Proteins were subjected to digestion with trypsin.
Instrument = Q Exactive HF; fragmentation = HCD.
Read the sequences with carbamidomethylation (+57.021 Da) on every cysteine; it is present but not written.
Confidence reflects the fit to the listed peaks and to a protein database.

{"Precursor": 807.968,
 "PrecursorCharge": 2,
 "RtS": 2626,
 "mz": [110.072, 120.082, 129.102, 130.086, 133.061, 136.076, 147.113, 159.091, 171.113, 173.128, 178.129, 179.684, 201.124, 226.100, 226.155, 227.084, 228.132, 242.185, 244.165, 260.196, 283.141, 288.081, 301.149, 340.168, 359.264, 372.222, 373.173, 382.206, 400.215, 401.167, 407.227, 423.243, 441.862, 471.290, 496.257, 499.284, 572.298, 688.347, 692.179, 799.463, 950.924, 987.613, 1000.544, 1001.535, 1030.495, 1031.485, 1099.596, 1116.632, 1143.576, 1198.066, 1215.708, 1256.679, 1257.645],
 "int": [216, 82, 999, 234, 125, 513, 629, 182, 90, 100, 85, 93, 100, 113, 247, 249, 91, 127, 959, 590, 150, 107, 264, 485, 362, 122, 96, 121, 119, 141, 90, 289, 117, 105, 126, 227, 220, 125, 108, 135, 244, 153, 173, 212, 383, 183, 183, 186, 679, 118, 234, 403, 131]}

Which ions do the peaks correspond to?
129.10  y1-H2O
130.09  y1-NH3
147.11  y1
242.19  y2-H2O
260.20  y2
283.14  b3-H2O
301.15  b3
359.26  y3
372.22  a4
382.21  b4-H2O
400.22  b4
471.29  a5
499.28  b5
572.30  b11^2
799.46  p-NH3^2
987.61  y9
1030.50  b10
1116.63  y10
1143.58  b11
1215.71  y11
1256.68  b12

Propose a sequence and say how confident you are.
KGDVVETDSVLIVLK
How sure: high

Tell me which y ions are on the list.
y1, y2, y3, y9, y10 and y11.

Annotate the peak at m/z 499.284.
At m/z 499.284 the ion is b5, which denotes the first 5 residues (KGDVV), charge 1+.

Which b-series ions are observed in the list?
b3, b4, b5, b10, b11 and b12.

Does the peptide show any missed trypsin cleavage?
Missed after K1; count 1.